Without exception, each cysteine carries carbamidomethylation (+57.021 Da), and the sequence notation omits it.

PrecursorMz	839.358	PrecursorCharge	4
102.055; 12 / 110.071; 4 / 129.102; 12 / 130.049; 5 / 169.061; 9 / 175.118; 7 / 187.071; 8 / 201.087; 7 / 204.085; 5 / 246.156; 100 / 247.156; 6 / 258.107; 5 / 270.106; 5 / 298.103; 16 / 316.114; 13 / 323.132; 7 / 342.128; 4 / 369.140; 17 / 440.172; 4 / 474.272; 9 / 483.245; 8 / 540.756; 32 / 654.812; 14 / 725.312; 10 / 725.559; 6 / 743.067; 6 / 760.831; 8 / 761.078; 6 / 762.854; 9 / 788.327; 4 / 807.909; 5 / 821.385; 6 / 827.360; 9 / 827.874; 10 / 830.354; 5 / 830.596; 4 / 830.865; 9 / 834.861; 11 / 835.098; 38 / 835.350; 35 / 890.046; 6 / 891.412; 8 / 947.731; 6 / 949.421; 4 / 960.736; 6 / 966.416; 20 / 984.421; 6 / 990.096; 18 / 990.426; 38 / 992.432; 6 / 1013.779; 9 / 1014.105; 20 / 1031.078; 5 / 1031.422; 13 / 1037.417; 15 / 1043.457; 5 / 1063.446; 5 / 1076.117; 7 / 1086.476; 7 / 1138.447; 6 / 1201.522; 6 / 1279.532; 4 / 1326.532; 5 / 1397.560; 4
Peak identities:
175.12	y1 +R
246.16	y2 +A
474.27	y4 +LD
483.25	y8++
540.76	y9++ +D
654.81	y11++ +ID
762.85	y13++ +TD
827.36	y14++ +E
891.41	y15++ +K
992.43	y17++ +SD
1086.48	y19++ +ST
1201.52	y21++ +TE
890.05	y23+++ +HE
966.42	y26+++ +GGD
990.10	y27+++ +A
1013.78	y28+++ +A
187.07	b2 +EG
316.11	b3 +E
169.06	b2-H2O
298.10	b3-H2O
369.14	b4-H2O
440.17	b5-H2O
102.06	a1
834.86	precursor-H2O++++
835.10	precursor-NH3++++
201.09	internal EA
258.11	internal GEA
110.07	Imm-H
835.35	precursor-NH3++++ 13C
990.43	y27+++ 13C
1014.11	y28+++ 13C
Rank 1: EGEAAGGDHETESTSDKETDIDDRYGDLDAR
P(correct): 99%
Modifications: none
Elemental formula: C133H204N40O62
Calculated monoisotopic mass: 3353.4040 Da
Backbone bonds with an ion: 17 of 30
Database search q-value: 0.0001
Organism: Mus musculus

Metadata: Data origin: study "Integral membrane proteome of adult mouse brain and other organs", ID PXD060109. Sample species: Mus musculus. Sample details: genotype: wild type; material: intestine; extract: integral membrane fraction (carbonate-extracted); time: adult. Protein digestion was performed with trypsin.